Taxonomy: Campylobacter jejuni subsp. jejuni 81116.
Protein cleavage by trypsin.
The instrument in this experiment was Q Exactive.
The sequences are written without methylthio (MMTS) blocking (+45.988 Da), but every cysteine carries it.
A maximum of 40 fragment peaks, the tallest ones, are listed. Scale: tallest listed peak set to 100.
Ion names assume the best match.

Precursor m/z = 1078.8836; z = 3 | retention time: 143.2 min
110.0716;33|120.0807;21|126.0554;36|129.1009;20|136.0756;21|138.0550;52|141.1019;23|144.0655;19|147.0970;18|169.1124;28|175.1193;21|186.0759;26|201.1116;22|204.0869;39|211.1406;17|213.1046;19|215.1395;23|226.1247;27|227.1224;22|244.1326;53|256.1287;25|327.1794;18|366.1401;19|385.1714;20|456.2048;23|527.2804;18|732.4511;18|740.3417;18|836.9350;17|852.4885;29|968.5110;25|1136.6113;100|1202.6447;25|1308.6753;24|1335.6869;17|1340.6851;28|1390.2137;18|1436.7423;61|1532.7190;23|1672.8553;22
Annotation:
| m/z | ion |
|---|---|
| 175.1193 | y1 |
| 968.5110 | y8 |
| 1136.6113 | y10 |
| 1335.6869 | y12 |
| 1436.7423 | y13 |
| 1672.8553 | y15 |
| 836.9350 | y15++ |
| 1202.6447 | y22++ |
| 1340.6851 | y24++ |
| 1390.2137 | y25++ |
| 256.1287 | b3 |
| 456.2048 | b5 |
| 141.1019 | a2 |
| 385.1714 | internal PSAE |
| 110.0716 | imm. H |
| 136.0756 | imm. Y |
Peptide matches:
  APSAEVEM[+15.9949]TAYVILAHVTAQPAPNPEDLKR: probable
Molecular formula: C142H228N38O46S
Monoisotopic mass: 3233.6391 Da
Explained intensity: 44%
Protein's organism: Bos taurus
Neutral mass: 3233.629 Da
Stretches of unproven order: A1-S3, A4-E5, E7-M8, T9-A15, H16-V17, A19-Q20, P21-A22, P23-K29